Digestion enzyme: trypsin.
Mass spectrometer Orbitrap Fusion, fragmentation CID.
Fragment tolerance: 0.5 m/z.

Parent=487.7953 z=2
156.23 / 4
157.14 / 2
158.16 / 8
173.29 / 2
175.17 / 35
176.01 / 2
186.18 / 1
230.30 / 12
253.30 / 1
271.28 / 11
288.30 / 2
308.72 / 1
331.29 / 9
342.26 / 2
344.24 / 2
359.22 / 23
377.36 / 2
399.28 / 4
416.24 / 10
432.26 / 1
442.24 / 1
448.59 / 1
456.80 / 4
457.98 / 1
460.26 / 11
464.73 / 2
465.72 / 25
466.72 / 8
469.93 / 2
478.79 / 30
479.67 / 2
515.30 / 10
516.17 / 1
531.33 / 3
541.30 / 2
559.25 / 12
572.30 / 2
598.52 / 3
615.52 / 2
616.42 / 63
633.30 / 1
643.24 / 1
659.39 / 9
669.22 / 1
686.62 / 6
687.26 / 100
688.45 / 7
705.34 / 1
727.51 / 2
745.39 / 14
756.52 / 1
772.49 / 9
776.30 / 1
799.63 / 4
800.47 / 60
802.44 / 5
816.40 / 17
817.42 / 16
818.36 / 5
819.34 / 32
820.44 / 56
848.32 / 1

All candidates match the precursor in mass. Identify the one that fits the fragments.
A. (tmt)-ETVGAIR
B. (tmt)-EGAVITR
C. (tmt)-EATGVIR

It is A, (tmt)-ETVGAIR.

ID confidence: 0.99
Peaks accounted for:
- b5, 687.26
- y6, 616.42
- b6, 800.47
- y1, 175.17
- precursor-H2O++, 478.79
- b1 or y3, 359.22
- b3, 559.25
- b2, 460.26
- y4, 416.24
- y5, 515.30
- a1, 331.29
- a5, 659.39
- a6, 772.49
- y1-NH3, 158.16
- b5 isotope, 688.45
- y4-NH3, 399.28
- a3, 531.33
- b3-H2O, 541.30
- y2, 288.30
- y5 isotope, 516.17